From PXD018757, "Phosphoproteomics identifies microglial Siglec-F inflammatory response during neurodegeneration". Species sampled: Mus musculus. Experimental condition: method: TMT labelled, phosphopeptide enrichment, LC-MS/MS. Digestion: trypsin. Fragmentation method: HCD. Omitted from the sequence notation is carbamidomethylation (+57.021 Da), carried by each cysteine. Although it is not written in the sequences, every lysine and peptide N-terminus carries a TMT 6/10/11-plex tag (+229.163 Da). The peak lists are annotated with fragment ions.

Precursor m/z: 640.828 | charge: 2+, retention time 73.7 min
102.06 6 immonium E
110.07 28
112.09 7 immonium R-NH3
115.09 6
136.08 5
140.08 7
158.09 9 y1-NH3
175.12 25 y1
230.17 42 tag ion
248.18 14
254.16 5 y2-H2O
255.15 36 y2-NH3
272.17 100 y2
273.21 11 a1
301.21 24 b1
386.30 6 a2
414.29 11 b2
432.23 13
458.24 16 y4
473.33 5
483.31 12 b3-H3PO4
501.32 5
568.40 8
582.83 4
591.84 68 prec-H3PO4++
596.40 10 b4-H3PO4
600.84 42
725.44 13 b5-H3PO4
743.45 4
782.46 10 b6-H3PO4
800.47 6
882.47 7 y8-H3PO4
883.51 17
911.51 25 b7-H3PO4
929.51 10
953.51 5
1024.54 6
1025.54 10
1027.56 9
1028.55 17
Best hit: AIS[+79.9663]LEGEPR, 99%
Modifications: phosphorylation on S3; Bonds covered: 5 of 8; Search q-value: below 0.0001; Order not shown by the fragments: S3-E5, G6-E7